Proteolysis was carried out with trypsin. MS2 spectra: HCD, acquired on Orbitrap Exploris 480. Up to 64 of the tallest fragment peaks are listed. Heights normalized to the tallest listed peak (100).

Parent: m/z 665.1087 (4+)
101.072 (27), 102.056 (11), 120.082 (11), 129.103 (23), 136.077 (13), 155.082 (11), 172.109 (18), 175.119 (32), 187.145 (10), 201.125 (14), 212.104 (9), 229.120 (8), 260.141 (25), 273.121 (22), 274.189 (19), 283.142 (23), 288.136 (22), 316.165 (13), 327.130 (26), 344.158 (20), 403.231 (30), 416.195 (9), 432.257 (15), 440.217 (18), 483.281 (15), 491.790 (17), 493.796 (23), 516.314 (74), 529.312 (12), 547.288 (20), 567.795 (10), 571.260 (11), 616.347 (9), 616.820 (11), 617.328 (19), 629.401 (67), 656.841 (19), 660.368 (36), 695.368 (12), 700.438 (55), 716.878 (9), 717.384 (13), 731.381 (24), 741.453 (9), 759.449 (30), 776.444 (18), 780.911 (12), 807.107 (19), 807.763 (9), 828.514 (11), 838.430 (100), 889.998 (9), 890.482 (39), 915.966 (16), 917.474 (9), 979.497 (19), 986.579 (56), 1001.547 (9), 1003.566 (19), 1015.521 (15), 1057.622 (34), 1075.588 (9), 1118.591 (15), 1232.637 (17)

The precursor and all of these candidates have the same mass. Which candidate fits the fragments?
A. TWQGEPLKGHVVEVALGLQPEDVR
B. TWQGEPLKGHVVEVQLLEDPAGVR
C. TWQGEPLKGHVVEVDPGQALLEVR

C, i.e. TWQGEPLKGHVVEVDPGQALLEVR. Matched b and y ions per candidate: 8 for A, 8 for B and 15 for C.

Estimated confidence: 99%
Assignments: imm(Q) at 101.072 | imm(E) at 102.056 | PG internal at 155.082 | y1 at 175.119 | VE-CO internal at 201.125 | VE internal at 229.120 | a2 at 260.141 | y2 at 274.189 | PGQ internal at 283.142 | b2 at 288.136 | y3 at 403.231 | b3 at 416.195 | y9-NH3++ at 483.281 | y9++ at 491.790 | y4 at 516.314 | b10++ at 567.795 | b11++ at 617.328 | y5 at 629.401 | y6 at 700.438 | b13++ at 731.381 | b14++ at 780.911 | b15++ at 838.430 | b18++ at 979.497